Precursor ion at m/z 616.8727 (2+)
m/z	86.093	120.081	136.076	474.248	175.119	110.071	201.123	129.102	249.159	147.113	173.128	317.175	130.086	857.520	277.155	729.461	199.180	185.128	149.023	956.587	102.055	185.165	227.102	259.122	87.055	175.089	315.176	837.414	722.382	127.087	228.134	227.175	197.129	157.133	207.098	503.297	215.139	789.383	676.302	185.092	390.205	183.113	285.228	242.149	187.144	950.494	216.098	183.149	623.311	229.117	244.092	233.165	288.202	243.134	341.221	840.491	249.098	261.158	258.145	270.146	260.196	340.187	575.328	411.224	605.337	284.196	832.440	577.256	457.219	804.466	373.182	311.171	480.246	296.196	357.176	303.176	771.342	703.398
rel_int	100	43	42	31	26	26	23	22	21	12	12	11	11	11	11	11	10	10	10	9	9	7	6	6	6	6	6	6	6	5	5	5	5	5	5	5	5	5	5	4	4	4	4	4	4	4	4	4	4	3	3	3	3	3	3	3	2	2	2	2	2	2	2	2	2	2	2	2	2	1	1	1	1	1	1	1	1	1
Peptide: YLVQLILSGAR (high)
Modified residues: none
Matched intensity: 23%
Bond coverage: 7 of 10
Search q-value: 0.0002
From protein: Putative mitochondria associated granulocyte macrophage csf signaling molecule (G4VF32)
Protein's organism: Schistosoma mansoni
Residues whose order the peaks leave open: Y1-L2, G9-A10
Assigned peaks: 136.08 is immonium Y; 175.12 is y1+; 216.10 is SGA internal; 249.16 is a2+; 258.15 is LSG internal; 277.16 is b2+; 303.18 is y3+; 373.18 is y4-NH3+; 390.21 is y4+; 503.30 is y5+; 729.46 is y7+; 840.49 is y8-NH3+; 857.52 is y8+; 956.59 is y9+

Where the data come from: Sample: Schistosoma mansoni. Experimental condition: material: male posterior third (back end); time: adult, 45 days after mouse infection; sex: male. Digestion: trypsin.